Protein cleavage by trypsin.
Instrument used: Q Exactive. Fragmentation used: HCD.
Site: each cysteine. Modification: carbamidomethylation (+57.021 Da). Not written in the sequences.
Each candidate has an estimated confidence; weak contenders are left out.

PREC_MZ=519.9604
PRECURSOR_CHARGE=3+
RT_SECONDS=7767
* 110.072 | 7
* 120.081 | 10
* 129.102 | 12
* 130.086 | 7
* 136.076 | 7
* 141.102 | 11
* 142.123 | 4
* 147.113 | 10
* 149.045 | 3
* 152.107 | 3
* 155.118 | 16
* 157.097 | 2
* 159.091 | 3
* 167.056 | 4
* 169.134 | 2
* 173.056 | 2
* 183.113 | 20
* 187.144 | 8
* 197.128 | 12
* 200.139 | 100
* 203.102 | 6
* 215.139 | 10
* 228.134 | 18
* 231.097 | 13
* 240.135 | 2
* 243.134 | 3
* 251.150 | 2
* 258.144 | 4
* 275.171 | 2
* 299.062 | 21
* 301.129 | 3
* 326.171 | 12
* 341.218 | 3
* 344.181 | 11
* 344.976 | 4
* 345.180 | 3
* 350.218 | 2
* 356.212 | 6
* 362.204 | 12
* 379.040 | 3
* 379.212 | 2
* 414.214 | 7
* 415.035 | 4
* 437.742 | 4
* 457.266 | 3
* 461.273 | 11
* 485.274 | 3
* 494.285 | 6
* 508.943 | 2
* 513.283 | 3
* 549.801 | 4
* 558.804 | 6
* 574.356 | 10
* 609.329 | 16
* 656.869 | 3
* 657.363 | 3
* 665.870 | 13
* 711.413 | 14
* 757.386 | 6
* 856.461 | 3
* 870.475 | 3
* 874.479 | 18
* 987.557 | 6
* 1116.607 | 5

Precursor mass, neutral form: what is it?
The value is 1556.859 Da, the product of (m/z − 1.00728) and 3.

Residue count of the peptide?
The peptide is 13 residues long.

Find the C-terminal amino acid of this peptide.
Lysine [K].

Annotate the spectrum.
  200.139 a2
  874.479 y7
  228.134 b2
  609.329 y10²⁺
  711.413 y6
  231.097 TE internal
  665.870 y11²⁺
  129.102 y1-H2O
  326.171 LTE-H2O internal
  362.204 y3
  197.128 LT-H2O internal
  344.181 LTE internal
  461.273 y4
  215.139 LT internal
  574.356 y5
  147.113 y1
  187.144 LT-CO internal
  110.072 immonium H
  136.076 immonium Y
  414.214 IYH internal
  130.086 y1-NH3
  558.804 y9²⁺
  987.557 y8
  356.212 y6²⁺
  203.102 TE-CO internal
  494.285 y8²⁺
  1116.607 y9
  258.144 y2-NH3
  549.801 y9-H2O²⁺
  437.742 y7²⁺
  341.218 b3
  301.129 YH internal
  657.363 y11-NH3²⁺
  656.869 y11-H2O²⁺
  856.461 y7-H2O
  243.134 EI internal
  485.274 y8-H2O²⁺
  345.180 y3-NH3
  457.266 ILTE internal
  513.283 YHIV internal
  275.171 y2
  251.150 HI internal
  350.218 HIV internal

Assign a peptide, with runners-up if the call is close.
1) NILTEIYHIVSQK - almost certain

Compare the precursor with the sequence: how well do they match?
Error in ppm: +2.0 (calculated m/z 519.9594).

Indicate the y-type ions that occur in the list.
y1, y2, y3, y4, y5, y6, y7, y8, y9, y10 and y11.

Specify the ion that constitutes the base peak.
m/z 200.139 is due to a2, that is, the first 2 residues (NI), charge 1+, minus CO.